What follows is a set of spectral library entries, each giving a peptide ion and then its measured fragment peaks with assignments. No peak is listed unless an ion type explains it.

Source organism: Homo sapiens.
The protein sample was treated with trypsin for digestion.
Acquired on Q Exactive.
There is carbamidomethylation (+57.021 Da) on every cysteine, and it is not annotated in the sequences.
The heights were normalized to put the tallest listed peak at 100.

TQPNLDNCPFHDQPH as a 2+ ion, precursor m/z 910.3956
110.072	22	H immonium
156.077	27	y1
212.103	45	b2-H2O
230.114	40	b2
235.120	21	y2-H2O
253.129	74	y2
325.187	18	PNL internal
340.162	12	QPN internal
363.176	9	y3-H2O
440.215	25	PNLD internal
496.215	16	y4
625.274	17	PFHDQ internal
633.272	19	y5
787.325	29	y13-NH3++
795.841	100	y13++
877.399	37	y7
1151.470	21	y9
1266.487	24	y10
1590.683	42	y13
Estimated confidence: 0.99